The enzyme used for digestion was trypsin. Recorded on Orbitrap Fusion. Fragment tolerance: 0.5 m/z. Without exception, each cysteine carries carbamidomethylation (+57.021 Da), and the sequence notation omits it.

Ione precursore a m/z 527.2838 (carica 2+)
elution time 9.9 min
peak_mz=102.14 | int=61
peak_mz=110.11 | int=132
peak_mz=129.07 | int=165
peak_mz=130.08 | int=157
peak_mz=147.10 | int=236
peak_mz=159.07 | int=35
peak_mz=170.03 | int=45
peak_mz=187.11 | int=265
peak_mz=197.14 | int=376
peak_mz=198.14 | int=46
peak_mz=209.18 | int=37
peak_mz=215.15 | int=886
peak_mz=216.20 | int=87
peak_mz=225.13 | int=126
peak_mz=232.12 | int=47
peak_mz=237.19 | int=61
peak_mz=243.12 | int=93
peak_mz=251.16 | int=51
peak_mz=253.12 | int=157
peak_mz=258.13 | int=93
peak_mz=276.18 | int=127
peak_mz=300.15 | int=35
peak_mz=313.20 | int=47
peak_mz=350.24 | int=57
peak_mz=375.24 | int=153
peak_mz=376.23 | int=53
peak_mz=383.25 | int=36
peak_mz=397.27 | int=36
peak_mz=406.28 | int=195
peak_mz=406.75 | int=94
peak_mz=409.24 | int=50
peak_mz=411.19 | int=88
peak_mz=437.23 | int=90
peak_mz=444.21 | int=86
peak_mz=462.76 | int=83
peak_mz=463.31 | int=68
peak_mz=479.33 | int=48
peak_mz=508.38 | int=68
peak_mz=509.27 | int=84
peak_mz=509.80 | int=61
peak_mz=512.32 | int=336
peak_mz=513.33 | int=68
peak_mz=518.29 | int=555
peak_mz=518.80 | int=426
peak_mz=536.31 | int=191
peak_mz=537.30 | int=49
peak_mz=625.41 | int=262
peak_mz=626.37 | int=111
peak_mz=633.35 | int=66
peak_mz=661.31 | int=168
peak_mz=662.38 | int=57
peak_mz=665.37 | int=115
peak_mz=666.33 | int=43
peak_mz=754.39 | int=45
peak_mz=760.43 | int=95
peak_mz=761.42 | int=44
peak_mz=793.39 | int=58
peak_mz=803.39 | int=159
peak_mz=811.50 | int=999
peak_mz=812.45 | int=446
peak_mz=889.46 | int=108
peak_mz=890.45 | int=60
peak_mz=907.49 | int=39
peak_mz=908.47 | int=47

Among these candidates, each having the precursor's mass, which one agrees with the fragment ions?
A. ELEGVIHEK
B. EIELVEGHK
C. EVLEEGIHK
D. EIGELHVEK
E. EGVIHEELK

Answer: D

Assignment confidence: confident
Interpreted peaks: 147.10 [y1+], 276.18 [y2+], 375.24 [y3+], 512.32 [y4+], 625.41 [y5+], 313.20 [y5++], 754.39 [y6+], 811.50 [y7+], 406.28 [y7++], 462.76 [y8++], 243.12 [b2+], 300.15 [b3+], 129.07 [y1-H2O+], 258.13 [y2-H2O+], 793.39 [y7-H2O+], 225.13 [b2-H2O+], 411.19 [b4-H2O+], 661.31 [b6-H2O+], 760.43 [b7-H2O+], 889.46 [b8-H2O+], 102.14 [a1+], 215.15 [a2+], 518.29 [parent-H2O++], 110.11 [imm. H], 376.23 [y3+ isotope], 513.33 [y4+ isotope], 626.37 [y5+ isotope], 662.38 [b6-H2O+ isotope], 761.42 [b7-H2O+ isotope], 812.45 [y7+ isotope], 890.45 [b8-H2O+ isotope]